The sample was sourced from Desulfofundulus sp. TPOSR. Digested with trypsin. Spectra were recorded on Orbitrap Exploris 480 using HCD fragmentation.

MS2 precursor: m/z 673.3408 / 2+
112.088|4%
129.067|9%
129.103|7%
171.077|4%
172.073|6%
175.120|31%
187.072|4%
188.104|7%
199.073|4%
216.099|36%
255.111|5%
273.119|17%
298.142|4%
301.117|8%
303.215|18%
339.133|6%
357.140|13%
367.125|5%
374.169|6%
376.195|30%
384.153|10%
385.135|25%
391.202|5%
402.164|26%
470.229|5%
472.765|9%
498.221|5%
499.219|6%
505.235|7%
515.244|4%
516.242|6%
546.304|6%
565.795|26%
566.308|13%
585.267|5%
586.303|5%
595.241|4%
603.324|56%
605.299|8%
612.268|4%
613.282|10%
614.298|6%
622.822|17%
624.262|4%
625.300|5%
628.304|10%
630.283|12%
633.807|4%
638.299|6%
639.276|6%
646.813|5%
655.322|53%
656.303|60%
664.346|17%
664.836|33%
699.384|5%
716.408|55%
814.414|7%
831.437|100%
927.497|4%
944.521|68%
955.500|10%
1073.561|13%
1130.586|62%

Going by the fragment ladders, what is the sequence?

Precursor m/z 673.3408 at 2+ works out to 1344.667 Da neutral mass.

Starting from water plus a proton (19.018), the y series reads from the C-terminus:
y1 175.120: +156.102 = R
y2 303.215: +128.095 = K
y4 546.304: +243.089 = a gap that fits D + Q, or E + N, or G + W (order open)
y5 603.324: +57.020 = G
y6 716.408: +113.084 = L/I
y7 831.437: +115.029 = D
y8 944.521: +113.084 = L/I
y9 1073.561: +129.040 = E
y10 1130.586: +57.025 = G
From the last y ion to the whole peptide (MH+): 215.09 = a gap that fits N + T, or Q + S (order open)

The b ions, taken from the N-terminus, build up from a proton (1.007):
b2 216.099: +215.092 = a gap that fits N + T, or Q + S (order open)
b3 273.119: +57.020 = G
b4 402.164: +129.045 = E
b5 515.244: +113.080 = L/I

What the steps support is [215.092]GELDLG[243.089]KR; they leave the rest open. Any L could be I.

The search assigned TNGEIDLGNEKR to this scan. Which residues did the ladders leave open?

Gap 215.092 -> TN (215.091)
Gap 243.089 -> NE (243.086)
Its calculated mass is 1344.663 Da, and the precursor gives 1344.667.

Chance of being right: 0.99
Assigned peaks:
112.088: imm. R-NH3
172.073: internal-NG
175.120: y_1
187.072: internal-GE
188.104: a_2
199.073: b_2-NH3
216.099: b_2
255.111: b_3-H2O
273.119: b_3
301.117: internal-NGE
303.215: y_2
374.169: a_4
384.153: b_4-H2O
385.135: b_4-NH3
402.164: b_4
472.765: y_8++
498.221: b_5-NH3
515.244: b_5
546.304: y_4
565.795: y_10++
586.303: y_5-NH3
603.324: y_5
612.268: b_6-H2O
622.822: y_11++
699.384: y_6-NH3
716.408: y_6
814.414: y_7-NH3
831.437: y_7
927.497: y_8-NH3
944.521: y_8
1073.561: y_9
1130.586: y_10